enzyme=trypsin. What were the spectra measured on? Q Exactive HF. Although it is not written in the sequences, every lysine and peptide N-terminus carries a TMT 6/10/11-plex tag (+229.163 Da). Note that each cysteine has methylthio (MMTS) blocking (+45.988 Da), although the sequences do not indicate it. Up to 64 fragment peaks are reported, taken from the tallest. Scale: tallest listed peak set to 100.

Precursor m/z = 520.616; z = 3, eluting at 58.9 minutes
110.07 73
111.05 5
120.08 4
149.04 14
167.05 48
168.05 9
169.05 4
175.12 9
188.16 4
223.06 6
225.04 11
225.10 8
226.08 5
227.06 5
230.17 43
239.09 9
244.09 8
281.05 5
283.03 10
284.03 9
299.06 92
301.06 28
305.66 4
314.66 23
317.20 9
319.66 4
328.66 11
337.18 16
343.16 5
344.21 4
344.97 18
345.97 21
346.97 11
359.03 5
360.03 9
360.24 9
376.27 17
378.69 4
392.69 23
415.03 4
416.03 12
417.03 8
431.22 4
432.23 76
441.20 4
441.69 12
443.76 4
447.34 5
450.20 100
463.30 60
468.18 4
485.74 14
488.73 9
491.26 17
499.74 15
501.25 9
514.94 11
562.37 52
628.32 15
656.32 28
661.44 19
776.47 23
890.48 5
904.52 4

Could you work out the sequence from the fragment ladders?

Since the precursor at m/z 520.616 has charge 3+, its neutral mass is 1558.826 Da.

y series, read from the C-terminus, beginning at water plus a proton (19.018):
y1 376.27: +357.25 = K(+229.16)
y2 463.30: +87.03 = S
y3 562.37: +99.07 = V
y4 661.44: +99.07 = V
y5 776.47: +115.03 = D
y6 904.52: +128.05 = Q
The last y ion falls 655.31 short of MH+, which corresponds to a gap of unknown composition

From the N-terminus, the b series, with one proton (1.007) as its origin:
b1 317.20: +316.19 = S with the terminal +229.16
b2 432.23: +115.03 = D
b4 656.32: +224.09 = a gap that could be H + S

Sequence with mass gaps: SD[224.09]QDVVSK.

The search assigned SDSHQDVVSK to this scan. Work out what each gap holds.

SH weighs 224.091, for the gap of 224.09.
Whole peptide: calculated 1558.836 Da, measured 1558.826.

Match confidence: secure, 99%
Peak annotations:
376.27	y1
463.30	y2
562.37	y3
661.44	y4
776.47	y5
904.52	y6
317.20	b1
432.23	b2
656.32	b4
328.66	b4 2+
392.69	b5 2+
450.20	b6 2+
499.74	b7 2+
443.76	y6-H2O 2+
501.25	b3-H2O
319.66	b4-H2O 2+
441.20	b6-H2O 2+
441.69	b6-NH3 2+
491.26	a3
628.32	a4
514.94	p-NH3 3+
225.10	SH internal
244.09	QD internal
343.16	QDV internal
468.18	DSHQ internal
110.07	imm(H)
230.17	cleaved tag